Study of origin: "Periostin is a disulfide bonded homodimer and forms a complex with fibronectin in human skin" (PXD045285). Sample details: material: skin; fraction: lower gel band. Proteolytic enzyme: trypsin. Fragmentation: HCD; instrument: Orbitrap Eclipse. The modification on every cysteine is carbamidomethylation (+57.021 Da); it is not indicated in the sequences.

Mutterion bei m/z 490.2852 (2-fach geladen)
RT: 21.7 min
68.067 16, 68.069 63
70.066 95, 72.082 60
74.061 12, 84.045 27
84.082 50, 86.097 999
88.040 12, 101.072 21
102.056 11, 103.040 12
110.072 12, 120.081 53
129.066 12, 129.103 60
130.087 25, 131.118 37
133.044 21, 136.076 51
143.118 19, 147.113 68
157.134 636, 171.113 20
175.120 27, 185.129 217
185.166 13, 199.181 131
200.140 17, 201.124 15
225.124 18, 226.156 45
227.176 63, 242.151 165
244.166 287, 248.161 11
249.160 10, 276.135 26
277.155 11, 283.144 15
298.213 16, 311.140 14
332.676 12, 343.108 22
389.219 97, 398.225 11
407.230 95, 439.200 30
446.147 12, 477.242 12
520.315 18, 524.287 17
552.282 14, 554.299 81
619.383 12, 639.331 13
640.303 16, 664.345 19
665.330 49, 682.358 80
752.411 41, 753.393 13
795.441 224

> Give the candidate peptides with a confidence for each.
* AILQFYPK [near certain, 99%]

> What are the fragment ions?
147.113 [y(1)], 244.166 [y(2)], 407.230 [y(3)], 554.299 [y(4)], 682.358 [y(5)], 795.441 [y(6)], 398.225 [y(6)^2], 185.129 [b(2)], 298.213 [b(3)], 129.103 [y(1)-H2O], 130.087 [y(1)-NH3], 226.156 [y(2)-H2O], 389.219 [y(3)-H2O], 665.330 [y(5)-NH3], 157.134 [a(2)], 199.181 [internal IL-CO], 227.176 [internal IL], 242.151 [internal LQ], 276.135 [internal QF], 283.144 [internal FY-CO], 311.140 [internal FY], 439.200 [internal QFY], 552.282 [internal LQFY], 70.066 [Imm-P], 84.045 [Imm-Q-NH3], 84.082 [Imm-K-NH3], 86.097 [Imm-L/I], 101.072 [Imm-Q], 120.081 [Imm-F], 136.076 [Imm-Y]

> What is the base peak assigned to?
m/z 86.097 represents Imm-L/I, namely the immonium ion of leucine or isoleucine.

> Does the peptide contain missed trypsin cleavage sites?
No site was missed.